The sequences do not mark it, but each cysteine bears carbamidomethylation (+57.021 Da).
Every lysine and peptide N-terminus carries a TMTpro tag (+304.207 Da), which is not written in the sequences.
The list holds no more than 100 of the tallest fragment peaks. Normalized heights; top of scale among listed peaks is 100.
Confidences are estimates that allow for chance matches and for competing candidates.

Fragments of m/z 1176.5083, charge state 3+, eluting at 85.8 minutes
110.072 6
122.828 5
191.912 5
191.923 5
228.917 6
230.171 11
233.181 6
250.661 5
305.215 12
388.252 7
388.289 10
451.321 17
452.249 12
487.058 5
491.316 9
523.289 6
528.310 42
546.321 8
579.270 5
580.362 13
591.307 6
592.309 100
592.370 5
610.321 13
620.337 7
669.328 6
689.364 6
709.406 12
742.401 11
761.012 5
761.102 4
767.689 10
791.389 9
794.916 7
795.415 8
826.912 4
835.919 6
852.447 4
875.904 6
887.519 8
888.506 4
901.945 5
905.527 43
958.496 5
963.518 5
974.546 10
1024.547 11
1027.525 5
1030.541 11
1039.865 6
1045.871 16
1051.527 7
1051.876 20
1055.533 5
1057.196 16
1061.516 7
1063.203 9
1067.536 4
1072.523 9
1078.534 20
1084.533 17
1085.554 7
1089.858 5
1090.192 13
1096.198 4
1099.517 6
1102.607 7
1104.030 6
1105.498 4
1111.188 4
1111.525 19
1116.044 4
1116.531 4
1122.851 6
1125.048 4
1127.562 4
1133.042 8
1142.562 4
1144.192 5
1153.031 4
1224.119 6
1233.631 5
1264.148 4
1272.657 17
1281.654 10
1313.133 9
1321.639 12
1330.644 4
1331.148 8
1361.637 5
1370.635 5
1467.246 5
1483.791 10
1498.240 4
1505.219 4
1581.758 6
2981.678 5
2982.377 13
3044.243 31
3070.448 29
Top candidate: M[Oxidation]AS[Phospho]PPPSGPPS[Phospho]AAHT[Phospho]PFHQS[Phospho]PVEEK - fair, 80% / M[Oxidation]ASPPPS[Phospho]GPPS[Phospho]AAHT[Phospho]PFHQS[Phospho]PVEEK - speculative, 15%
The doubt is over which residue is modified.
From protein: Microtubule-associated protein 1A (Map1a, Q9QYR6)
Position in protein: 989-1013
Species: Mus musculus
Measured neutral mass: 3526.503 Da
Peak annotations (first sequence): 110.072 (Imm-H); 305.215 (whole tag); 451.321 (y1); 452.249 (b1); 523.289 (b2); 580.362 (y2); 592.309 (b3-H3PO4); 620.337 (y8-H3PO4 2+); 669.328 (y8 2+); 689.364 (b4-H3PO4); 709.406 (y3); 742.401 (y10-H3PO4 2+); 791.389 (y10 2+); 887.519 (y5-H2O); 888.506 (y5-NH3); 905.527 (y5); 974.546 (y6-H3PO4); 1027.525 (b8-H3PO4); 1072.523 (y6); 1102.607 (y7-H3PO4); 1153.031 (y17-H3PO4 2+); 1370.635 (y22-H3PO4 2+); 1483.791 (y10-H3PO4); 1581.758 (y10)

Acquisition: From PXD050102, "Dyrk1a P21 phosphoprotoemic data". The sample derives from Mus musculus. Proteins were subjected to digestion with trypsin. Instrument = Orbitrap Fusion; fragmentation = HCD.